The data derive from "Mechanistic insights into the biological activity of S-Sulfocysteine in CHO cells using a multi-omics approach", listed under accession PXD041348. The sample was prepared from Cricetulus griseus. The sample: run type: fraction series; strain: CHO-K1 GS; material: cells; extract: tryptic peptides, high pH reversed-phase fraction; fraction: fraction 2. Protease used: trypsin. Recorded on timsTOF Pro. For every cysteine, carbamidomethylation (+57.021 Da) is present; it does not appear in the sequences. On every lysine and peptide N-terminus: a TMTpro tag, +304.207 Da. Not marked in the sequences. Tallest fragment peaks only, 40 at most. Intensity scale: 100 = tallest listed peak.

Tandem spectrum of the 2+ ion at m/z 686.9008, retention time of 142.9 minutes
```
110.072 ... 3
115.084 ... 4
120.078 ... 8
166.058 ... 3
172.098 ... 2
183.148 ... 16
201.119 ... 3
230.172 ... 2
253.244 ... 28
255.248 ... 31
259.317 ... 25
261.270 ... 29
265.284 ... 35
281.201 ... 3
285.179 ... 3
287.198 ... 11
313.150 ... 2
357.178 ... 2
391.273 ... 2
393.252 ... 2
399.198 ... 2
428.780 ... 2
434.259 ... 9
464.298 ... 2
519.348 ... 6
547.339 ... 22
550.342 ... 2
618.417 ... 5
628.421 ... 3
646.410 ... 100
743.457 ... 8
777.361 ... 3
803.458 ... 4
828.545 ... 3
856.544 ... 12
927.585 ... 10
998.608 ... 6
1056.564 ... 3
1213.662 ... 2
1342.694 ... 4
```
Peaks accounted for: 357.18 -> y3-H2O+, 434.26 -> b1+, 519.35 -> a2+, 547.34 -> b2+, 618.42 -> a3+, 646.41 -> b3+, 743.46 -> b4+, 828.55 -> a5+, 856.54 -> b5+, 927.59 -> b6+, 998.61 -> b7+
Rank 1: ELVPIAAQLD
ID confidence: very strong, 99%
Mods: only the fixed ones
Elemental formula: C56[13C]7H106N12[15N]2O19
Calculated mass: 1371.7934 Da
Precursor error: -4.6 ppm
Explained intensity: 44%
Protein match: Short-chain specific acyl-CoA dehydrogenase, mitochondrial (Acads, G3HI59)
Taxon: Cricetulus griseus
Order not shown by the fragments: Q8-D10